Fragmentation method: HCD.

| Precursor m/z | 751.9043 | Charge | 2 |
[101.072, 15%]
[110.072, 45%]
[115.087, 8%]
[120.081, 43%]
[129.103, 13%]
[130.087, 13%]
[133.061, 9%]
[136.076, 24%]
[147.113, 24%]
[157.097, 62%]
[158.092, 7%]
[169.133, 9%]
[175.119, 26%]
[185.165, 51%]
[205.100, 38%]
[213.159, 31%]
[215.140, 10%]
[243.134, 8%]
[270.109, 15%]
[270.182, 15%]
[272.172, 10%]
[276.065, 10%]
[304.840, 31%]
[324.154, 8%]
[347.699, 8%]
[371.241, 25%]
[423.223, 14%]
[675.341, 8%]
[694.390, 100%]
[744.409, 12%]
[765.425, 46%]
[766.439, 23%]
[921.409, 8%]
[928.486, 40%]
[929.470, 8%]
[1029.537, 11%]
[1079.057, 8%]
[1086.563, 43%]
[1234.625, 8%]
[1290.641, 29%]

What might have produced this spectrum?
{"VLGFGTYAPPEVPR": 0.99}

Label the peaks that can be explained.
694.390 is y6+, 185.165 is a2+, 765.425 is y7+, 1086.563 is y10+, 120.081 is immonium F, 928.486 is y8+, 213.159 is b2+, 1290.641 is y12+, 175.119 is y1+, 371.241 is y3+, 136.076 is immonium Y, 270.182 is b3+, 423.223 is int PPEV, 1029.537 is y9+, 272.172 is y2+, 324.154 is int PPE, 158.092 is y1-NH3+